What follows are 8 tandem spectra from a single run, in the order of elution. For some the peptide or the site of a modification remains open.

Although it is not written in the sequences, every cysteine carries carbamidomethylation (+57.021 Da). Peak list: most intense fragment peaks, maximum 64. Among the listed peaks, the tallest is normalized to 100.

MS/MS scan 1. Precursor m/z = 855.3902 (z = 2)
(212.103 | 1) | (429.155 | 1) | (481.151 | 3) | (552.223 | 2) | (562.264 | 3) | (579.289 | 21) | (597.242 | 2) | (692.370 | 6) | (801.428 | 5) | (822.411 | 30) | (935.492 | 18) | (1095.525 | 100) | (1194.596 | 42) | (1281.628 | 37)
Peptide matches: not identified

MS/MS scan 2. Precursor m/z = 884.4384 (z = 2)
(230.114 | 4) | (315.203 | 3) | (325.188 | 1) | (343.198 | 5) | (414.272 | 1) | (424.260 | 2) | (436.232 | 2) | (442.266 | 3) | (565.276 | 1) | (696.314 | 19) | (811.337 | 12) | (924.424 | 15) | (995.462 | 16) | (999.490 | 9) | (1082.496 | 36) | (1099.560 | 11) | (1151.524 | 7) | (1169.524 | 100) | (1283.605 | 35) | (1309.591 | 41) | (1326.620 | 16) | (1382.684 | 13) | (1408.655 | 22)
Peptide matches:
1. TAGLVRSSALDMENFR with an M+1 precursor (strong, 90%)
Cleavages seen: 11 of 15
Protein's organism: Homo sapiens
Peak assignments: 230.11 b3, 315.20 a4, 325.19 b4-18, 343.20 b4, 414.27 a5, 424.26 b5-18, 436.23 y3, 442.27 b5, 565.28 y4, 696.31 y5, 811.34 y6, 924.42 y7, 995.46 y8, 1082.50 y9, 1151.52 y10-18, 1169.52 y10

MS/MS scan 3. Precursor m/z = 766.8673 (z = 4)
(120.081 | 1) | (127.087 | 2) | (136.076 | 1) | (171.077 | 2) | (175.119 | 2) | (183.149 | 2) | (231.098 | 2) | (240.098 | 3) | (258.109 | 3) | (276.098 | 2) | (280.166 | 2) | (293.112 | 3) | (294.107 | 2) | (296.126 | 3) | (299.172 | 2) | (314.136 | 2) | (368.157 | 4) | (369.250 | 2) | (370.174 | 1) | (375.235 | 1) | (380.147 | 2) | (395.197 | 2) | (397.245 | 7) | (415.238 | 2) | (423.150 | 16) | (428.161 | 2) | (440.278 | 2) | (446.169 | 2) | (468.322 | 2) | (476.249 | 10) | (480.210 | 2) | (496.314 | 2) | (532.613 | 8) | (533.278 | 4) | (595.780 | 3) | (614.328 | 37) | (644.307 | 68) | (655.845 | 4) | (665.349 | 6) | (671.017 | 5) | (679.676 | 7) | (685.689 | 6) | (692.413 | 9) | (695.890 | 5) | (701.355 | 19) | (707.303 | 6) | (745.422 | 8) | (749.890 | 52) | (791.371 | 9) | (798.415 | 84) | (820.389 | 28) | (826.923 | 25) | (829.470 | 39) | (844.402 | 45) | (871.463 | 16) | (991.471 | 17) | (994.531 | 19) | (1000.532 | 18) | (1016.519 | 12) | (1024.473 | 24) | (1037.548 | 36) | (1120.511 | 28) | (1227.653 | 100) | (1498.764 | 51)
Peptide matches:
1. GFP(+15.99)GPP(+15.99)GPDGLPGSM(+15.99)GPP(+15.99)GTPSVDHGFLVTR (very weak, 20%)
2. GFP(+15.99)GP(+15.99)PGPDGLP(+15.99)GSMGPP(+15.99)GTPSVDHGFLVTR (very weak, 10%)
3. anything else (moderate, 70%)
Same sequence; the site is what is uncertain.
Peak assignments (first sequence): 120.08 imm. F, 171.08 P(+15.99)G internal, 175.12 y1, 375.24 y3, 415.24 y7^2, 446.17 PGSM(+15.99)G internal, 480.21 PP(+15.99)GPD internal, 532.61 y15^3, 614.33 y11^2, 655.85 y12-18^2, 692.41 y6, 749.89 y14^2, 798.42 y15^2, 826.92 y16^2, 829.47 y7, 1024.47 b11, 1227.65 y11, 1498.76 y14

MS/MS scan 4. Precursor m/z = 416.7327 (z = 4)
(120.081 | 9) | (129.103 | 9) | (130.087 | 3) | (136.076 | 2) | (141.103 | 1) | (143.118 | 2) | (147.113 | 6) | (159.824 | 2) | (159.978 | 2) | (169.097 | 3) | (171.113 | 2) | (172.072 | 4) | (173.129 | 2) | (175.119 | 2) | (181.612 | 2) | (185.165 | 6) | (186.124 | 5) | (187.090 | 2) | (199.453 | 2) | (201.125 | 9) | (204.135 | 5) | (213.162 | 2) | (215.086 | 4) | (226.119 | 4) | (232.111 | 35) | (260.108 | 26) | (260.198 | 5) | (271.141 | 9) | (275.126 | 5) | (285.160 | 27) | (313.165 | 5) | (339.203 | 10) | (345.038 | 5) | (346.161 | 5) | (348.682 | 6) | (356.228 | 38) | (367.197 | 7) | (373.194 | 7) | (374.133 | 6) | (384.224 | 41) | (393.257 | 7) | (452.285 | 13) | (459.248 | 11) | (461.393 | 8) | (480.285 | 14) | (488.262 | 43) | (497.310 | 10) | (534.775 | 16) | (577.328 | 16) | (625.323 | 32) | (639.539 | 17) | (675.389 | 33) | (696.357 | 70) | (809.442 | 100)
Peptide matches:
1. LGNVLVCVLAHHFGK (very strong, 99%)
Cleavages seen: 11 of 14
Protein's organism: Homo sapiens
Peak assignments: 120.08 imm. F, 129.10 y1-18, 130.09 y1-17, 143.12 a2, 147.11 y1, 171.11 b2, 172.07 GN internal, 185.17 VL-28 internal, 186.12 y2-18, 204.14 y2, 213.16 VL internal, 232.11 VC-28 internal, 260.11 VC internal, 271.14 GNV internal, 275.13 HH internal, 285.16 b3, 313.17 y5^2, 346.16 AHH internal, 348.68 y6^2, 356.23 a4, 367.20 b4-17, 373.19 LVC internal, 384.22 b4, 459.25 LAHH internal, 480.29 b5-17, 488.26 y4, 497.31 b5, 534.78 y9^2, 625.32 y5, 696.36 y6, 809.44 y7

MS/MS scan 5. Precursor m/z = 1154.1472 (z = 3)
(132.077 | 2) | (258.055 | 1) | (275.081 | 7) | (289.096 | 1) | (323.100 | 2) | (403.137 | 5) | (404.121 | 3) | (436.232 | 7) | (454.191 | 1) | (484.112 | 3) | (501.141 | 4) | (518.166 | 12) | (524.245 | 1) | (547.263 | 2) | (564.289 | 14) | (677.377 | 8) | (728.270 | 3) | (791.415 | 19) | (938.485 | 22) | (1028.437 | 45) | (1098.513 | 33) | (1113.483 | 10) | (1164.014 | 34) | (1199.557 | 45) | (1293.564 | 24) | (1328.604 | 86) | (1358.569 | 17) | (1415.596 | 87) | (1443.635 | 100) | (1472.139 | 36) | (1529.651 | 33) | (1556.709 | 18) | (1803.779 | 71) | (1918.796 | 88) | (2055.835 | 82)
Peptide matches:
1. NCQDIDECVTGIHNCSIN(+0.98)ETCFNIQGGFR with an M+1 precursor (strong, 90%)
Cleavages seen: 14 of 28
Protein's organism: Homo sapiens
Peak assignments: 258.06 b2-17, 275.08 b2, 289.10 CQ internal, 403.14 b3, 404.12 CQD internal, 436.23 y4, 501.14 b4-17, 518.17 b4, 547.26 y5-17, 564.29 y5, 677.38 y6, 728.27 b6-18, 791.42 y7, 938.49 y8, 1098.51 y9, 1199.56 y10, 1328.60 y11, 1443.64 y12, 1556.71 y13, 1803.78 y15

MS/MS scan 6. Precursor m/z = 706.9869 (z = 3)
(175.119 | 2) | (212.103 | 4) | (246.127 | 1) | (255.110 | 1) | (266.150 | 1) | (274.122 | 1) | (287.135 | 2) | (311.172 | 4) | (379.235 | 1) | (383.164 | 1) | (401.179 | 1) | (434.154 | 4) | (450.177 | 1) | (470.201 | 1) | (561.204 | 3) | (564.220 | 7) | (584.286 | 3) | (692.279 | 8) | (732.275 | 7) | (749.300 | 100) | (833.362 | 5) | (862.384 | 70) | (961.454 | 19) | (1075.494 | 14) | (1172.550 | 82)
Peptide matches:
1. (+43.01)-ATGQCLCLPNVIGQNCDR (strong, 85%)
2. anything else (very weak, 15%)
Cleavages seen: 11 of 17
Protein's organism: Homo sapiens
Peak assignments: 175.12 y1, 212.10 PN internal, 246.13 CL-28 internal, 255.11 b3-18, 274.12 CL internal, 287.14 TGQ internal, 311.17 PNV internal, 383.16 b4-18, 401.18 b4, 434.15 CLC internal, 450.18 y3, 561.20 b5, 564.22 y4, 692.28 y5, 732.28 y6-17, 749.30 y6, 862.38 y7, 961.45 y8, 1075.49 y9, 1172.55 y10

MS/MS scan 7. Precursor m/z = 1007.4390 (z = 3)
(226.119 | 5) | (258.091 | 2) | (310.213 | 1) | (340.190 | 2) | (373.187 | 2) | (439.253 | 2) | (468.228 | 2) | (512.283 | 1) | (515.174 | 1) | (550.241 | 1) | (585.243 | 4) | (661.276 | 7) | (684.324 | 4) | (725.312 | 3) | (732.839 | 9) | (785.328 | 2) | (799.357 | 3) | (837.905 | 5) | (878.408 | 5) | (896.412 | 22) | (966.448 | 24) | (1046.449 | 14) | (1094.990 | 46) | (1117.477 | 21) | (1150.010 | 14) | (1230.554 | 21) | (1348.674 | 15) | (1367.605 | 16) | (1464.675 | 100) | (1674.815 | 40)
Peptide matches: no peptide assigned

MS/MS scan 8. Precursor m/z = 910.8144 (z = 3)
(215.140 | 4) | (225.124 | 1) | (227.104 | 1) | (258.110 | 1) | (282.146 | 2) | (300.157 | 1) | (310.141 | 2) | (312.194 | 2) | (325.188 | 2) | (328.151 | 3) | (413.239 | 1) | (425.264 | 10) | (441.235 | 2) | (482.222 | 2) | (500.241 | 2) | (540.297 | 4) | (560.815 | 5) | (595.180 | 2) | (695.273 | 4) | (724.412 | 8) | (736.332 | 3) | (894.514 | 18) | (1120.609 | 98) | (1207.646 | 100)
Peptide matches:
1. ELGAEPETIVNSGLISPEGLAIDHIR (strong, 90%)
Cleavages seen: 8 of 25
Protein's organism: Homo sapiens
Peak assignments: 215.14 a2, 225.12 b2-18, 227.10 EP internal, 258.11 GAE internal, 282.15 b3-18, 300.16 b3, 310.14 PET-18 internal, 328.15 PET internal, 413.24 LAID internal, 425.26 y3, 441.24 PETI internal, 482.22 b5-18, 500.24 b5, 540.30 y4, 560.82 y10^2, 724.41 y6, 894.51 y8, 1120.61 y10, 1207.65 y11

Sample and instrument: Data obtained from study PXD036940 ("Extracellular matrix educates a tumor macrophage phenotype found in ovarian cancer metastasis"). Taxonomy: Homo sapiens. Sample details: clinical group: ovarian cancer metastasis; extract: ECM enrichment, urea solubilization, trypsin digest. Peptides were generated by digestion with trypsin. The instrument was Q Exactive.